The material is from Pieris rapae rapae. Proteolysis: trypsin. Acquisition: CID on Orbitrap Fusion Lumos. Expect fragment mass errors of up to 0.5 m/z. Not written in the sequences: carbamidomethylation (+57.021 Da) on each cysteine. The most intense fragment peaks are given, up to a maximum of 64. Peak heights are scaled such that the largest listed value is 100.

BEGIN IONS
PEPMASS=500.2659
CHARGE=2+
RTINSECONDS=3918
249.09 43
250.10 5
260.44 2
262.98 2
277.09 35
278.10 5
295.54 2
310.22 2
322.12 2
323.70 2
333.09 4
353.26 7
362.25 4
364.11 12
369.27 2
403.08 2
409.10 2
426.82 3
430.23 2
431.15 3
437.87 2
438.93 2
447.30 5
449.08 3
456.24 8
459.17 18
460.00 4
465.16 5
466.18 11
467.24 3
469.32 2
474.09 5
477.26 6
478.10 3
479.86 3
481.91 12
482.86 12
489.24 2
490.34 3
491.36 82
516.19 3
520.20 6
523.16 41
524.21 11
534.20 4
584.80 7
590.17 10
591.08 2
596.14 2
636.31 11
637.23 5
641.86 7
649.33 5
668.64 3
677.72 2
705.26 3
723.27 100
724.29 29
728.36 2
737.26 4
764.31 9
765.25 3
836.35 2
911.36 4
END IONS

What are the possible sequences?
YLSLGGSFR
Certainty: 99%

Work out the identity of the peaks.
  249.09 a2
  277.09 b2
  322.12 y2
  364.11 b3
  459.17 b4-H2O
  460.00 b4-H2O 13C
  466.18 y4
  467.24 y4 13C
  477.26 b4
  491.36 precursor-H2O^2
  516.19 b5-H2O
  523.16 y5
  524.21 y5 13C
  534.20 b5
  636.31 y6
  637.23 y6 13C
  705.26 y7-H2O
  723.27 y7
  724.29 y7 13C
  836.35 y8